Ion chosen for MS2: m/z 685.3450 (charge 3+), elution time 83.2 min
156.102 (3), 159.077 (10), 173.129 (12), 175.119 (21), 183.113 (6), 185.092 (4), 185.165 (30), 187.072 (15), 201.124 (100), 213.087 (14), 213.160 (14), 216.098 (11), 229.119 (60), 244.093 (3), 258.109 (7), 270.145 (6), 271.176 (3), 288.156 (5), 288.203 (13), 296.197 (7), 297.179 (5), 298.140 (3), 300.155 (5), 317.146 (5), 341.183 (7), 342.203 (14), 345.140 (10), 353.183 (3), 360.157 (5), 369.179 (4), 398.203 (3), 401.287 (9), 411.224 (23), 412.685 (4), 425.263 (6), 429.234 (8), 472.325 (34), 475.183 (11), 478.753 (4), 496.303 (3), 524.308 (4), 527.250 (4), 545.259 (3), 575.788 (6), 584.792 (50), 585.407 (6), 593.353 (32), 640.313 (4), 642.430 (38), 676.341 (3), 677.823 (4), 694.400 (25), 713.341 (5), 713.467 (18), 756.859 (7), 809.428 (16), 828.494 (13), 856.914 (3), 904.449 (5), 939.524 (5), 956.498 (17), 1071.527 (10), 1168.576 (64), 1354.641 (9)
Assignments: a2 = 201.124 | y10 = 1168.576 | b2 = 229.119 | y10^2 = 584.792 | y5 = 593.353 | y6 = 694.400 | b4-18 = 411.224 | y1 = 175.119 | y8 = 956.498 | y7 = 809.428 | internal GE = 187.072 | b3 = 342.203 | internal PD = 213.087 | y2 = 288.203 | internal PDFD = 475.183 | internal SAG = 216.098 | internal SA = 159.077 | internal SAGE = 345.140 | y9 = 1071.527 | y12 = 1354.641 | b4 = 429.234 | y14^2 = 756.859 | internal AGE = 258.109 | internal TPA = 270.145 | y10-18^2 = 575.788 | y3 = 425.263 | y17-18^2 = 904.449 | y13^2 = 713.341 | y5^2 = 297.179 | internal SLS = 288.156 | internal PDF = 360.157 | y11-18^2 = 640.313 | y12^2 = 677.823 | y8^2 = 478.753 | internal PD-28 = 185.092 | b5-18 = 524.308 | y2-17 = 271.176 | y16^2 = 856.914 | y4 = 496.303
Peptide call: DIISLSAGEPDFDTPAHIR
Estimated probability: 99%
Chemical formula: C90H140N24O31; Calculated monoisotopic mass: 2053.0116 Da; Error: +0.7 ppm; Matched intensity: 72%; Protein: Aminotransferase (Pden_0938, A1B0K5); Species: Paracoccus denitrificans; Residues whose order the peaks leave open: D1-I2, G8-E9

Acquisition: The material is from Paracoccus denitrificans PD1222. Sample details: strain: PD1222; material: cells; time: mid-exponential phase; extract: SDS lysate, tryptic peptides (SP3). The proteins were cleaved with trypsin. Instrument | Q Exactive.